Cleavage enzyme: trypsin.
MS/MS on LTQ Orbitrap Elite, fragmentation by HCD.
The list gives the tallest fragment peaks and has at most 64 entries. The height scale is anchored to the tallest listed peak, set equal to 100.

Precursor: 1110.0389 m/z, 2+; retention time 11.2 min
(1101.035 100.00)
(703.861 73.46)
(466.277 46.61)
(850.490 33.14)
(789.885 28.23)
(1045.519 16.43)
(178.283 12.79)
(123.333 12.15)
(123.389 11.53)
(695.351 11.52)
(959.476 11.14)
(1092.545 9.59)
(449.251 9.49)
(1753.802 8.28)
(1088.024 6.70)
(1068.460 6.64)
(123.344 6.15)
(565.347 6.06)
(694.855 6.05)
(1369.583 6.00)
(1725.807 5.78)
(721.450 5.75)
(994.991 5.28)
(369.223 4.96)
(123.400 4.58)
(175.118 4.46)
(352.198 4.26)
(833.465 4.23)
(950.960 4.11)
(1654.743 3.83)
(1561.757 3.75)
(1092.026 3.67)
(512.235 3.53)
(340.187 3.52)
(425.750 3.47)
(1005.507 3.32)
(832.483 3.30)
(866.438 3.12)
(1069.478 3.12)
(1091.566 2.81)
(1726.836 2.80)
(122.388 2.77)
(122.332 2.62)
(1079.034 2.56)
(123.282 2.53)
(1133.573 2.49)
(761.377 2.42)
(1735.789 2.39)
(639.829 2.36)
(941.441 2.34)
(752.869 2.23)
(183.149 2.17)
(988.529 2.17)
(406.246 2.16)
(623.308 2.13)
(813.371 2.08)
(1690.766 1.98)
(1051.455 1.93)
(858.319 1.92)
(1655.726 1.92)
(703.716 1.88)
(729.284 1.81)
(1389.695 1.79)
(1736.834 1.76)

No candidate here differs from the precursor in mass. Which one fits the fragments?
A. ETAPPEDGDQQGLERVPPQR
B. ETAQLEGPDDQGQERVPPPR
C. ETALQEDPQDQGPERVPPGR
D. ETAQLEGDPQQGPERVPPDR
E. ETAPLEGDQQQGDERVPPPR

E, namely ETAPLEGDQQQGDERVPPPR. Matched b and y ions stand at 4 for A, 13 for B, 4 for C, 6 for D and 18 for E.

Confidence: 0.99
Matched peaks: 1101.035 -> p-18(2+); 703.861 -> y12(2+); 466.277 -> y4; 850.490 -> y7; 789.885 -> y14(2+); 1045.519 -> y19(2+); 695.351 -> y12-17(2+); 959.476 -> y17(2+); 449.251 -> y4-17; 1753.802 -> b16; 565.347 -> y5; 694.855 -> y12-18(2+); 1369.583 -> b13; 1725.807 -> a16; 721.450 -> y6; 994.991 -> y18(2+); 369.223 -> y3; 175.118 -> y1; 352.198 -> y3-17; 833.465 -> y7-17; 950.960 -> y17-17(2+); 1654.743 -> b15; 1561.757 -> y14-17; 512.235 -> internal-PLEGD; 340.187 -> internal-PLE; 1005.507 -> y9-17; 832.483 -> y7-18; 1069.478 -> b10; 1133.573 -> y10-17; 761.377 -> y13(2+); 1735.789 -> b16-18; 639.829 -> y11(2+); 752.869 -> y13-17(2+); 623.308 -> b6-18; 813.371 -> b8; 1690.766 -> y15-17; 1051.455 -> b10-18; 1389.695 -> y12-17